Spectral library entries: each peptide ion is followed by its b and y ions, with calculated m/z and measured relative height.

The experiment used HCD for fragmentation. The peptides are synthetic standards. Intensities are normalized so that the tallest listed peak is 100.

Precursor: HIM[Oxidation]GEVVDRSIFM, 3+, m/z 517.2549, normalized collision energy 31
  150.058 100 = y1
  251.150 35 = b2
  292.628 4 = b5^2
  297.127 27 = y2
  398.186 5 = b3
  570.777 40 = b10^2
  584.250 16 = b5
  627.319 36 = b11^2
  653.344 3 = y5
  683.318 15 = b6
  700.853 22 = b12^2
  768.371 21 = y6
  867.439 12 = y7

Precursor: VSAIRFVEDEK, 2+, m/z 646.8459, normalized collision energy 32
  147.113 37 = y1
  187.108 3 = b2
  258.145 51 = b3
  276.155 40 = y2
  391.182 11 = y3
  520.225 4 = y4
  527.330 3 = b5
  597.312 18 = y10^2
  773.467 7 = b7
  902.509 24 = b8
  1017.536 100 = b9
  1146.579 22 = b10
  1193.616 9 = y10

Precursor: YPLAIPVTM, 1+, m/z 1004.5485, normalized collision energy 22
  261.123 1 = b2
  374.207 2 = b3
  445.245 16 = b4
  447.227 43 = y4
  558.329 100 = b5
  560.311 9 = y5
  631.348 2 = y6
  655.381 3 = b6
  754.450 14 = b7
  855.497 12 = b8

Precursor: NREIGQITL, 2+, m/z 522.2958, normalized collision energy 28
  132.102 13 = y1
  233.150 78 = y2
  271.151 2 = b2
  285.653 1 = b5^2
  346.234 4 = y3
  349.683 16 = b6^2
  400.194 4 = b3
  406.225 7 = b7^2
  456.749 50 = b8^2
  513.278 31 = b4
  531.314 1 = y5
  570.299 9 = b5
  698.358 100 = b6
  811.442 92 = b7
  912.490 16 = b8